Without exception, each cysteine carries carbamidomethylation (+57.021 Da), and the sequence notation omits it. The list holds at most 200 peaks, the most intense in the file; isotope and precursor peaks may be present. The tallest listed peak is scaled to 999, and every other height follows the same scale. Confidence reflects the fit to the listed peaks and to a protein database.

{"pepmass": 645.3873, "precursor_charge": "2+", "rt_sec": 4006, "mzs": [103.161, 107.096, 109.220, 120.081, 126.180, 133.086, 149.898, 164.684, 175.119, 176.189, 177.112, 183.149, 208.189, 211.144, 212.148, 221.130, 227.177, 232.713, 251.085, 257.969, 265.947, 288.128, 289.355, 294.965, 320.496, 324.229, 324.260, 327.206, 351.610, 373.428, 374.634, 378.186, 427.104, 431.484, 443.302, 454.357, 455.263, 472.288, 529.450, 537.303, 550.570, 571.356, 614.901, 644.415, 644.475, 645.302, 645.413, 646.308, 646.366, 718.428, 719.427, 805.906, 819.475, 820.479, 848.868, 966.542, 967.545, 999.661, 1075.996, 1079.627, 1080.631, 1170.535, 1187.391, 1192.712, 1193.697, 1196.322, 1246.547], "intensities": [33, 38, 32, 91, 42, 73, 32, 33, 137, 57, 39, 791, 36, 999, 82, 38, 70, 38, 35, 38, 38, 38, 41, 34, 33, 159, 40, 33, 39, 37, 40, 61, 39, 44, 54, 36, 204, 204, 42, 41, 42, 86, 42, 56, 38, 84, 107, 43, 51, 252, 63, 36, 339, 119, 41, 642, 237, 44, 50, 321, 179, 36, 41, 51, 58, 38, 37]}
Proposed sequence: PLIFTFVPTVR (prob. 0.99)
Modified residues: none
Calculated mass: 1288.7543 Da
Matched intensity: 71%
Bonds covered: 8 of 10
Order taken from the database: P8-V10
Peak identities: 175.119 [y1] | 472.288 [y4] | 571.356 [y5] | 718.428 [y6] | 819.475 [y7] | 966.542 [y8] | 1079.627 [y9] | 1192.712 [y10] | 211.144 [b2] | 324.229 [b3] | 455.263 [y4-NH3] | 183.149 [a2] | 227.177 [internal LI] | 120.081 [F immonium] | 212.148 [b2 M+1] | 719.427 [y6 M+1] | 820.479 [y7 M+1] | 967.545 [y8 M+1] | 1080.631 [y9 M+1]

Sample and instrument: Sample organism: Homo sapiens. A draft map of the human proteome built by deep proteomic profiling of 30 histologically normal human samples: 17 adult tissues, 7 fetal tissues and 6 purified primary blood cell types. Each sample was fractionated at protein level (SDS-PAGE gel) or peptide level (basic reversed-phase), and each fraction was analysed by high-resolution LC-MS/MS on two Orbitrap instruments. Sample details: clinical group: histologically normal; time: adult; material: esophagus; extract: basic reversed-phase peptide fractionation; method: basic reversed-phase fractionation, LTQ Orbitrap Velos; fraction: 02. Proteins were subjected to digestion with trypsin. The experiment used HCD for fragmentation.